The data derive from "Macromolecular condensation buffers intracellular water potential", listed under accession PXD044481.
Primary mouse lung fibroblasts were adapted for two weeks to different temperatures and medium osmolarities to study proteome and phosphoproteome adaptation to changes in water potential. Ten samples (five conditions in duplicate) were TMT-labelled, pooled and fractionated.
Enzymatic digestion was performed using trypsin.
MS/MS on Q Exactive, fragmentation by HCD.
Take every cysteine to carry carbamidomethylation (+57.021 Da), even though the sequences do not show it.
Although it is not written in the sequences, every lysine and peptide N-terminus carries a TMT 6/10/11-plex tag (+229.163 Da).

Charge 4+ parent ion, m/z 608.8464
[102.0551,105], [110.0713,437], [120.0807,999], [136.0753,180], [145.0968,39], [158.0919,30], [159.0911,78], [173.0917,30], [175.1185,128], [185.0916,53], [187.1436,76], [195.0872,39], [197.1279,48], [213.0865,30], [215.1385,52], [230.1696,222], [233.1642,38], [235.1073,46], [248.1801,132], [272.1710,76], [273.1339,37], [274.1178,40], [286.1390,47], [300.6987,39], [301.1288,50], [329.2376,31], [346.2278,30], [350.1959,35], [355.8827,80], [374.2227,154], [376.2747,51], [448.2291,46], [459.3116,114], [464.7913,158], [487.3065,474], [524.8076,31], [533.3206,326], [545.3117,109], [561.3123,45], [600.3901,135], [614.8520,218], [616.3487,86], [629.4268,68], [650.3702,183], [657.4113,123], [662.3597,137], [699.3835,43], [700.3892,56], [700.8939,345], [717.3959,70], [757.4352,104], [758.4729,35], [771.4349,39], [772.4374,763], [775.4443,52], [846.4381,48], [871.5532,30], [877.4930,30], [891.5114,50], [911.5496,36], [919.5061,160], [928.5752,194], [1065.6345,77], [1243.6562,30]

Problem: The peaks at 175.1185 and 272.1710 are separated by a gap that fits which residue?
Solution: The residue mass of proline (P) is 97.0528, which matches the gap of 97.0525.

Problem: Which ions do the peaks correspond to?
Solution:
y1 175.12
y2 272.17
y3 629.43
y4 758.47
y5 871.55
y6 928.58
y6^2+ 464.79
y7 1065.63
y7^2+ 533.32
y7^3+ 355.88
y8^2+ 614.85
y9^2+ 650.37
y10^2+ 700.89
y11^2+ 757.44
b2 374.22
b3 487.31
b4 600.39
b5 657.41
b6 772.44
b7 919.51
y1-NH3 158.09
y6-NH3 911.55
y7-NH3^2+ 524.81
a2 346.23
a3 459.31
a7 891.51
int(TA-CO) 145.10
int(TA) 173.09
int(LT-CO) 187.14
int(HG) 195.09
int(LT-H2O) 197.13
int(LT) 215.14
int(AY) 235.11
int(YH-CO) 273.13
int(LGD) 286.14
int(YH) 301.13
immonium E 102.06
immonium H 110.07
immonium F 120.08
immonium Y 136.08
cleaved tag 230.17

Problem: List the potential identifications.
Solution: GSLLGDFLTAYHGLEKPR [99%]
Probable co-eluting peptide: VTDATETTITISWR, charge 3, m/z 608.33; its peaks: y3 448.23, b3 545.31, y4 561.31, b4 616.35, y5 662.36, b5 717.40, y6 775.44, b6 846.44